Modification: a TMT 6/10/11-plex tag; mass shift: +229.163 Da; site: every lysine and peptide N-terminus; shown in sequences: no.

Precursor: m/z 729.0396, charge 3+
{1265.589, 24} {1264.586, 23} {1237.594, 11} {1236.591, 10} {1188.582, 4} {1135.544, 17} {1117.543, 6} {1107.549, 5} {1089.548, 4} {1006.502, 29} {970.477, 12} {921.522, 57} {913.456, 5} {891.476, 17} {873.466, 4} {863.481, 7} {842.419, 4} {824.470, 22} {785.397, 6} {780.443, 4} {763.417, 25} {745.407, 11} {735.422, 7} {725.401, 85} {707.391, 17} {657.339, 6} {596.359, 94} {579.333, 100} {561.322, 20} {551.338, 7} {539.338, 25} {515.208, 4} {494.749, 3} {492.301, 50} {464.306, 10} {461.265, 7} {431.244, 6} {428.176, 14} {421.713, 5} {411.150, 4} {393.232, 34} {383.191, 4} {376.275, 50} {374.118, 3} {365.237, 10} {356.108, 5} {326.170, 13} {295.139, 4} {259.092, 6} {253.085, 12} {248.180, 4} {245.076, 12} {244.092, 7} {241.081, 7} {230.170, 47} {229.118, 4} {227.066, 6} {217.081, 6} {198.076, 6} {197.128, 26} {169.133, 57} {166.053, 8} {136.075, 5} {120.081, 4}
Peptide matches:
- YVSPSQDEEPVEGYK - 0.99
Formula: C92[13C]8H151N19[15N]2O33
Theoretical neutral mass: 2184.0992 Da
Mass error: -1.0 ppm
Backbone bonds with an ion: 13 of 14
Precursor neutral mass: 2184.097 Da
Annotated peaks:
mz,ion
579.333,b3
596.359,y3
725.401,y4
169.133,int. PV-CO
921.522,y6
492.301,b2
376.275,y1
230.170,cleaved tag
393.232,b1
1006.502,b7
197.128,int. PV
763.417,b5
539.338,y2
1265.589,b9 isotope
1264.586,b9
824.470,y5
561.322,b3-H2O
1135.544,b8
891.476,b6
707.391,y4-H2O
428.176,int. PSQD
326.170,int. EPV
245.076,int. DE
1237.594,a9 isotope
745.407,b5-H2O
1236.591,a9
365.237,a1
464.306,a2
241.081,int. EE-H2O
461.265,y6++
551.338,a3
244.092,int. QD
863.481,a6
735.422,a5
1117.543,b8-H2O
217.081,int. DE-CO
259.092,int. EE
227.066,int. DE-H2O
136.075,immonium Y
1107.549,a8
356.108,int. DEE-H2O
229.118,int. VE
873.466,b6-H2O
383.191,int. PVEG
374.118,int. DEE

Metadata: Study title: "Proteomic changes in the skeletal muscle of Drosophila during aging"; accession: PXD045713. Sample species: Drosophila melanogaster. Proteins were proteolysed with trypsin. The fragmentation method was HCD, and the measurements were made on Orbitrap Fusion.